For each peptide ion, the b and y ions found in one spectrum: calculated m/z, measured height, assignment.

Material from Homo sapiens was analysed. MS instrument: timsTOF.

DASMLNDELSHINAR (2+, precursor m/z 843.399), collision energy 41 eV
360.199, 999 [y3+] | 405.144, 840 [b4+]
473.283, 261 [y4+] | 747.298, 579 [b7+]
810.458, 375 [y7+] | 989.424, 613 [b9+]
1168.571, 795 [y10+] | 1281.655, 897 [y11+]

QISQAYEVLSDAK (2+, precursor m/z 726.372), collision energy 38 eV
218.150, 215 [y2+] | 242.150, 320 [b2+]
329.182, 72 [b3+] | 333.177, 392 [y3+]
420.209, 883 [y4+] | 457.241, 232 [b4+]
528.278, 481 [b5+] | 533.293, 641 [y5+]
632.361, 586 [y6+] | 691.341, 293 [b6+]
761.404, 842 [y7+] | 820.384, 65 [b7+]
924.467, 999 [y8+] | 995.504, 737 [y9+]
1123.563, 586 [y10+] | 1210.595, 379 [y11+]
1234.595, 211 [b11+] | 1305.632, 177 [b12+]

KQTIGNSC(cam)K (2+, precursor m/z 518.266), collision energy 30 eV
307.143, 573 [y2+] | 394.175, 391 [y3+]
471.293, 704 [b4+] | 508.218, 487 [y4+]
565.240, 582 [y5+] | 642.357, 182 [b6+]
678.324, 999 [y6+] | 779.372, 582 [y7+]
889.420, 182 [b8+] | 907.430, 903 [y8+]

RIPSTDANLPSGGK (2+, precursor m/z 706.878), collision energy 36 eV
261.156, 999 [y3+] | 348.188, 565 [y4+]
445.241, 778 [y5+] | 558.325, 98 [y6+]
670.352, 557 [b6+] | 672.367, 631 [y7+]
743.405, 508 [y8+] | 855.432, 688 [b8+]
858.432, 827 [y9+] | 968.516, 459 [b9+]
1143.564, 303 [y12+]